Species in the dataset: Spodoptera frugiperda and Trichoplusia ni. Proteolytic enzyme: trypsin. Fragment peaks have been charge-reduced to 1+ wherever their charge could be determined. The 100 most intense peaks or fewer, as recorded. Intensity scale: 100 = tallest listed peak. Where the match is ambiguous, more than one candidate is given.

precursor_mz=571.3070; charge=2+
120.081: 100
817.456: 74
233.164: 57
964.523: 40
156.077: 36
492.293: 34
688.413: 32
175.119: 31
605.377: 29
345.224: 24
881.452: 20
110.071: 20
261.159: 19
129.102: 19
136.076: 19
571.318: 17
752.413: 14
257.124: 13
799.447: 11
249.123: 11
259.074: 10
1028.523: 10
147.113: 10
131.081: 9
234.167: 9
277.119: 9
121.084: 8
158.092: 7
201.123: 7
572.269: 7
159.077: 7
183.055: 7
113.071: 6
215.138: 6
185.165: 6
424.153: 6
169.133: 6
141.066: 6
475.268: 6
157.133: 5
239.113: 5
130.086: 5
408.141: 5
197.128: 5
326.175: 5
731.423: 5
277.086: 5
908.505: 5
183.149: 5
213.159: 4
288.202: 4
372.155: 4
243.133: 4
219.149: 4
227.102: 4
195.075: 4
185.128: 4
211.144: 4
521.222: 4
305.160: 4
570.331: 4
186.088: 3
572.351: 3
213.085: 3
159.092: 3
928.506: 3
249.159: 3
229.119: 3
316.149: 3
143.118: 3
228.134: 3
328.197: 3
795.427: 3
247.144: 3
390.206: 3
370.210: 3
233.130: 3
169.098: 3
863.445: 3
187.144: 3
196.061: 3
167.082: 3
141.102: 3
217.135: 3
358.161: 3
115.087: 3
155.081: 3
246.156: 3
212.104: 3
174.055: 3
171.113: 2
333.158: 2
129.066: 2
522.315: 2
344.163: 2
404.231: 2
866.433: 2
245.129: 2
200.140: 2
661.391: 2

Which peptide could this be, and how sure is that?
1) IFEM[Oxidation]LFGLR, probability 99%

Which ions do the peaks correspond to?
[(120.081, "immonium F"), (121.084, "immonium F isotope"), (158.092, "y1-17"), (175.119, "y1"), (233.164, "a2"), (234.167, "a2 isotope"), (261.159, "b2"), (288.202, "y2"), (328.197, "y3-17"), (345.224, "y3"), (390.206, "b3"), (424.153, "internal FEM[Oxidation]"), (475.268, "y4-17"), (492.293, "y4"), (605.377, "y5"), (688.413, "y6-64"), (752.413, "y6"), (817.456, "y7-64"), (863.445, "y7-18"), (881.452, "y7"), (964.523, "y8-64"), (1028.523, "y8")]

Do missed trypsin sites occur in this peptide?
It has none.